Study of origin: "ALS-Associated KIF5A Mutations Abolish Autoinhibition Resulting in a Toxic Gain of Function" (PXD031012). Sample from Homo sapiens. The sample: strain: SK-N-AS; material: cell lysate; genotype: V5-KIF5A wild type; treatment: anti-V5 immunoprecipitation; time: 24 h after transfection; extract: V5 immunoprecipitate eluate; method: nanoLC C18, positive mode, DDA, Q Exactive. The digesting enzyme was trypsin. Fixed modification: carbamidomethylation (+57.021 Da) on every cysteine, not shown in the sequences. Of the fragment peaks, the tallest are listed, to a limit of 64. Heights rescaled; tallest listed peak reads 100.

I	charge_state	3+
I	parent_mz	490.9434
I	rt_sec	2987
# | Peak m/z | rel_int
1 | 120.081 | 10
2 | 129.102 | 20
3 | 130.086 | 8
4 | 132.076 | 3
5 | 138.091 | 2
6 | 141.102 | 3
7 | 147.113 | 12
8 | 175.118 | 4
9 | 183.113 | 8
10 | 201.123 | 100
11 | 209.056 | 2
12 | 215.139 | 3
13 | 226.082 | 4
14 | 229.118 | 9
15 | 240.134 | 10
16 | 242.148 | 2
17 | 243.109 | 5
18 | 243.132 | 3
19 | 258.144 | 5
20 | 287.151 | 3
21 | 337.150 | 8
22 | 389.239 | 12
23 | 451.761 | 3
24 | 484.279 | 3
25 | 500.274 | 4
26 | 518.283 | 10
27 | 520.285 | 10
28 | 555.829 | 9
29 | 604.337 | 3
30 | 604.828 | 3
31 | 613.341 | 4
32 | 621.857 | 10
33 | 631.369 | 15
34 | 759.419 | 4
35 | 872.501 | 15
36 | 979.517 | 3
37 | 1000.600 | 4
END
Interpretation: DLNQKLQLELEK
Assignment confidence: very high
PTMs: none; Molecular formula: C64H111N17O22; Error: -0.4 ppm; Intensity explained: 76%; Bonds covered: 8 of 11; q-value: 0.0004; Protein match: Kinesin heavy chain isoform 5A (KIF5A, Q12840); Protein positions: 733-744; Taxon: Homo sapiens; Precursor neutral mass: 1469.808 Da; Residues the ladder does not order: D1-L2, N3-Q4, L10-E11
What each peak is: y1 at 147.113; y3 at 389.239; y4 at 518.283; y5 at 631.369; y6 at 759.419; y7 at 872.501; y8 at 1000.600; y10^2 at 621.857; b2 at 229.118; y1-H2O at 129.102; y1-NH3 at 130.086; y2-H2O at 258.144; y4-H2O at 500.274; y9-H2O^2 at 555.829; y10-NH3^2 at 613.341; a2 at 201.123; int(LE-CO) at 215.139; int(LQ) at 242.148; int(NQ) at 243.109; int(LE) at 243.132; int(LQLE) at 484.279